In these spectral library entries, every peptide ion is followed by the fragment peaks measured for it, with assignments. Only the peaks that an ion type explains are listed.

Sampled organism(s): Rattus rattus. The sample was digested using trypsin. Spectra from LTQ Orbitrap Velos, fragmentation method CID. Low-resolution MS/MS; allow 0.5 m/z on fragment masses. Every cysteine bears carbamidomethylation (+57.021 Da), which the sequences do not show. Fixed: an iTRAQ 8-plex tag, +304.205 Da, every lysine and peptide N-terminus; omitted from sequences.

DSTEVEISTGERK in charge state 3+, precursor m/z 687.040
420.30 / 57 b1; 451.34 / 21 y1; 583.35 / 14 b8^2+; 607.48 / 13 y2; 633.94 / 100 b9^2+;
662.04 / 37 y9^2+; 737.45 / 22 b4; 820.67 / 55 y12^2+; 836.48 / 16 b5; 894.72 / 12 y5;
965.52 / 46 b6; 981.62 / 19 y6
Est. probability: 99%

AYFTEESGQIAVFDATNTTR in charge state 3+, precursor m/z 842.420
376.36 / 15 b1; 491.32 / 24 y4; 539.30 / 23 b2 or y10-H2O^2+; 592.35 / 20 y5; 645.40 / 8 y6-H2O;
663.44 / 14 y6; 686.47 / 20 b3; 716.15 / 97 b10^2+; 742.65 / 11 b11-H2O^2+; 751.71 / 100 b11^2+;
760.48 / 16 y7-H2O; 778.53 / 31 y7; 779.47 / 18 y7 13C; 787.50 / 15 b4; 801.31 / 67 b12^2+;
907.57 / 39 y8-H2O; 908.54 / 26 y8-H2O 13C; 916.51 / 19 b5; 925.55 / 48 y8; 926.53 / 29 y8 13C;
967.88 / 23 b15^2+; 1006.61 / 25 y9-H2O; 1018.39 / 26 b16^2+; 1024.57 / 18 y9; 1025.64 / 11 y9 13C;
1045.58 / 18 b6; 1046.57 / 13 b6 13C; 1077.57 / 24 y10-H2O; 1078.63 / 20 y10-H2O 13C; 1095.67 / 19 y10;
1096.61 / 14 y10 13C; 1190.71 / 8 y11-H2O; 1317.62 / 25 b9; 1318.65 / 18 b9 13C; 1430.78 / 11 b10;
1431.78 / 11 b10 13C
Est. probability: 99%